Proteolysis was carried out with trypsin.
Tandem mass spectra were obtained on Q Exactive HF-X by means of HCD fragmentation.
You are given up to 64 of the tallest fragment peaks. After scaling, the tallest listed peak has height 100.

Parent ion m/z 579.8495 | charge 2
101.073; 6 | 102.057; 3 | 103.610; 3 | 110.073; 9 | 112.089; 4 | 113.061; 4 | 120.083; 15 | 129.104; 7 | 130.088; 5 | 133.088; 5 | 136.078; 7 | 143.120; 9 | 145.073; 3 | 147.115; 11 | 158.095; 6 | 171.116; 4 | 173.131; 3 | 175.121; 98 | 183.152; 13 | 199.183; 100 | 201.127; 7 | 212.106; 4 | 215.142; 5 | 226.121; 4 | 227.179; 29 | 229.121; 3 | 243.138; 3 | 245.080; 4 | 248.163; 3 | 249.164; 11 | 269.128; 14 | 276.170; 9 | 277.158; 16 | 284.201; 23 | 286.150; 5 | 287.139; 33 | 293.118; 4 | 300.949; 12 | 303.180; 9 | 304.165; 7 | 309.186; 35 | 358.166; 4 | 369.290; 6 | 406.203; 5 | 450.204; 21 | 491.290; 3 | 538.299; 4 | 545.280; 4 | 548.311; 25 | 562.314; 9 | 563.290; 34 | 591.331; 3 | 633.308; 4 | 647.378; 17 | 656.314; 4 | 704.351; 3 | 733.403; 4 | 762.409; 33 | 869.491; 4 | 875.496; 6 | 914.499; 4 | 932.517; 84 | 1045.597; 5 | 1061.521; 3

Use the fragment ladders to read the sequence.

The neutral mass of the precursor (m/z 579.8495, 2+) is 1157.684 Da.

Reading the y ions from the C-terminus, with water plus a proton (19.018) as the start:
y1 147.115: +128.097 = K
y? 491.290: +344.175 = residues left unassigned
y? 548.311: +57.021 = G
y? 647.378: +99.067 = V
y? 762.409: +115.031 = D
y? 875.496: +113.087 = L/I
y? 932.517: +57.021 = G
y? 1045.597: +113.080 = L/I
Gap between the last y ion and the whole peptide (MH+): 113.09 = L/I

The b series is read from the N-terminus and starts from a proton (1.007):
b2 227.179: +226.172 = a mass that would fit L/I + L/I
b3 284.201: +57.022 = G

Reading, N- to C-terminus: LLGLDVG<344.175>K (unresolved stretches are given as masses). Any L could be I.

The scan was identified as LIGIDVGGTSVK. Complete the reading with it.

- GTSV: calculated 344.170, observed 344.175
The whole peptide comes to 1157.666 Da, against 1157.684 measured.

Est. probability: 99%
Matched peaks:
129.104	y1-H2O
130.088	y1-NH3
143.120	int(IG-CO)
147.115	y1
171.116	int(IG)
199.183	a2
201.127	int(ID-CO)
227.179	b2
229.121	int(ID)
284.201	b3
491.290	y5
548.311	y6
647.378	y7
762.409	y8
875.496	y9
914.499	y10-H2O
932.517	y10
1045.597	y11